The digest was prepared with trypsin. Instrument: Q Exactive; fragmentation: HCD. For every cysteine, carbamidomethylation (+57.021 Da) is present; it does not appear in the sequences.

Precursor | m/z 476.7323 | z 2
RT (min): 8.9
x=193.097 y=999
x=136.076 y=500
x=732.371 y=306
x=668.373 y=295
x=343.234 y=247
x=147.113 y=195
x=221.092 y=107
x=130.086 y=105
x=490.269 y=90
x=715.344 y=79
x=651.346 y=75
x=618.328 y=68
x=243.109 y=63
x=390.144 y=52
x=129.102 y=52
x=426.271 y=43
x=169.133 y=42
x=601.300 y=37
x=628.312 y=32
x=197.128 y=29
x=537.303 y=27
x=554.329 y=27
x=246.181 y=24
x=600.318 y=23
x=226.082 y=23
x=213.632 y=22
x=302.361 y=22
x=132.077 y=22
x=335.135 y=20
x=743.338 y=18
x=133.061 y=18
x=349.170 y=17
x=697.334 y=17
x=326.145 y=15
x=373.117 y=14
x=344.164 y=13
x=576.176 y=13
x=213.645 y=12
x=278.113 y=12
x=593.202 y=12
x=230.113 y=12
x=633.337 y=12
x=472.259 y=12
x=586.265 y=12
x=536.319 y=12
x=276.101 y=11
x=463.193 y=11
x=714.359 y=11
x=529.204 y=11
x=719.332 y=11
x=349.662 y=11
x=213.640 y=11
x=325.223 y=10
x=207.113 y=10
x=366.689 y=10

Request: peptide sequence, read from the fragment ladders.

The precursor has m/z 476.7323 and charge 2+, which gives a neutral mass of 951.450 Da.

y series, C-terminal end first, starting from the mass of water plus a proton (19.018):
y1 147.113: +128.095 = K
y2 246.181: +99.068 = V
y3 343.234: +97.053 = P
y4 490.269: +147.035 = M(+15.99)
y5 618.328: +128.059 = Q
y6 732.371: +114.043 = N
Taking the last y ion from MH+ leaves 220.09 = perhaps G + Y (order unknown)

b series, N-terminal end first, starting from the mass of a proton (1.007):
b2 221.092: +220.085 = perhaps G + Y (order unknown)
b3 335.135: +114.043 = N
b4 463.193: +128.058 = Q

So far the sequence reads <220.085>NQM[Oxidation]PVK, with masses in place of the unread parts.

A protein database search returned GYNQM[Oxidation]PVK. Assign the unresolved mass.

- GY: calculated 220.085, observed 220.085
Total: 951.448 Da calculated, 951.450 Da from the precursor.

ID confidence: 0.99
What each peak is: 129.102: y1-H2O | 130.086: y1-NH3 | 136.076: Imm-Y | 147.113: y1 | 169.133: internal PV-CO | 193.097: a2 | 197.128: internal PV | 221.092: b2 | 243.109: internal NQ | 246.181: y2 | 276.101: internal QM[Oxidation] | 278.113: internal YN | 325.223: y3-H2O | 335.135: b3 | 343.234: y3 | 344.164: internal M[Oxidation]PV | 366.689: y6 2+ | 390.144: internal NQM[Oxidation] | 426.271: y4-CH4SO | 463.193: b4 | 472.259: y4-H2O | 490.269: y4 | 554.329: y5-CH4SO | 593.202: b5-NH3 | 601.300: y5-NH3 | 618.328: y5 | 668.373: y6-CH4SO | 715.344: y6-NH3 | 732.371: y6